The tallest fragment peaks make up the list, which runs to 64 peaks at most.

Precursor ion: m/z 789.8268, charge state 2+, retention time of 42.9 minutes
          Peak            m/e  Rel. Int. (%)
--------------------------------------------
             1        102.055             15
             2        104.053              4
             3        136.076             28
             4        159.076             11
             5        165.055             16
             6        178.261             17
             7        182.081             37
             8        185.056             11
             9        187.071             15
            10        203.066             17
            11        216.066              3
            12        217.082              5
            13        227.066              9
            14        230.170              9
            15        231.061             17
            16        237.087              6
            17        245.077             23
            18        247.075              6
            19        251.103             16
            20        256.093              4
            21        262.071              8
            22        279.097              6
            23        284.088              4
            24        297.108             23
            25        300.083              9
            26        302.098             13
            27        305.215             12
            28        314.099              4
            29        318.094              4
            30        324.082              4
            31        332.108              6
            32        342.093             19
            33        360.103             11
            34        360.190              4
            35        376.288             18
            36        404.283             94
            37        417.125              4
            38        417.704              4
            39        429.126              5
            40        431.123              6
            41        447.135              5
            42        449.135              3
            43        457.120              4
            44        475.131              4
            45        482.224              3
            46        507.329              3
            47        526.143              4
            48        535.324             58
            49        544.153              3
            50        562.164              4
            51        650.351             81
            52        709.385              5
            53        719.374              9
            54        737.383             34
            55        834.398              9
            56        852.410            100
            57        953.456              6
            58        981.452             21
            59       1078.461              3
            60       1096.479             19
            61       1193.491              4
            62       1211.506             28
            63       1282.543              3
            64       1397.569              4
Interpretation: (tmtpro)-VMDSDEDDADY (0.99)
PTMs: a TMTpro tag on the N-terminus
Chemical formula: C58[13C]7H96N12[15N]2O29S
Precursor error: +1.7 ppm
Intensity explained: 87%
Cleavages seen: 10 of 10
Organism: Mus musculus
Measured neutral mass: 1577.639 Da
Residues the ladder does not order: none
Annotated peaks: y1 182.081, y2 297.108, b1 404.283, b2 535.324, b3 650.351, b4 737.383, b5 852.410, b6 981.452, b7 1096.479, b8 1211.506, b9 1282.543, b10 1397.569, y2-H2O 279.097, b4-H2O 719.374, b5-H2O 834.398, b7-H2O 1078.461, b8-H2O 1193.491, a1 376.288, a2 507.329, a4 709.385, a6 953.456, internal DA-CO 159.076, internal DS-H2O 185.056, internal DA 187.071, internal DS 203.066, internal DE-CO 217.082, internal DE-H2O 227.066, internal DD 231.061, internal DE 245.077, internal MD 247.075, internal DSD-H2O 300.083, internal DDA 302.098, internal SDE-H2O 314.099, internal DSD 318.094, internal SDE 332.108, internal DED-H2O 342.093, internal DED 360.103, internal DDAD 417.125, internal DSDE 447.135, internal MDSD 449.135, internal DEDD 475.131, immonium E 102.055, immonium M 104.053, immonium Y 136.076, intact tag 305.215

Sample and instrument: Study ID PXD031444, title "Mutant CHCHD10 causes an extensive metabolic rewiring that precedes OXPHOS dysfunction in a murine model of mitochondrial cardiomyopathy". Material from Mus musculus was analysed. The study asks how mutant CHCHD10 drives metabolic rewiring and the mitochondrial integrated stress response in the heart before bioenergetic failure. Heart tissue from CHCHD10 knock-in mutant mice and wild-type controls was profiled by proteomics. Conditions of this sample: material: heart. Proteolysis: trypsin. Fragmentation by HCD; spectra measured on Orbitrap Fusion Lumos.